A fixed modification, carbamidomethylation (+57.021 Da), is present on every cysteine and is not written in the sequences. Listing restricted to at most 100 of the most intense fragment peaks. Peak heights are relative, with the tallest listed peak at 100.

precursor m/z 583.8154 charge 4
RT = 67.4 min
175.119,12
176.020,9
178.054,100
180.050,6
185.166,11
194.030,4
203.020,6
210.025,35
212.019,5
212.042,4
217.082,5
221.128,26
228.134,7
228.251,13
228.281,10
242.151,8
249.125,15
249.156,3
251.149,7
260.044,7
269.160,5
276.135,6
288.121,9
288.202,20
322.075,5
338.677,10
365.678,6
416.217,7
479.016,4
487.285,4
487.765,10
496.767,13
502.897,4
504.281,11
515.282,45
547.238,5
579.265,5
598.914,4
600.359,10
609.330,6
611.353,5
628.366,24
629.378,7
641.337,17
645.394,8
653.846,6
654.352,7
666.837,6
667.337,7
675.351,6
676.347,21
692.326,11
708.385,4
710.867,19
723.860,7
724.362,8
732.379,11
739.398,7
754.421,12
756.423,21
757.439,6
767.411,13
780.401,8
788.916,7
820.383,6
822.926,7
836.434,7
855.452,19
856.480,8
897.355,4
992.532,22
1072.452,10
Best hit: KTDAVLQLNDAK[+43.0058]HTLHSEIR (confidence 0.65)
Observed mass: 2331.232 Da
Ions assigned: b5+ (515.282), b6+ (628.366), y8+ (992.532), b7+ (756.423), y2+ (288.202), y5+ (641.337), y8++ (496.767), y6+ (754.421), y1+ (175.119), y12++ (732.379), y4+ (504.281), y8-H2O++ (487.765), internal-TDA (288.121), y13-NH3++ (780.401), y12-NH3++ 13C (724.362), y13++ (788.916), b13++ (739.398), y11-NH3++ 13C (667.337), y12-NH3++ (723.860), b4+ (416.217), y11++ (675.351), y11-NH3++ (666.837), y10-NH3++ (609.330), a5+ (487.285)

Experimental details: Sample source (organism): Temnothorax nylanderi. Protease used: trypsin. Mass spectrometer Q Exactive HF, fragmentation HCD.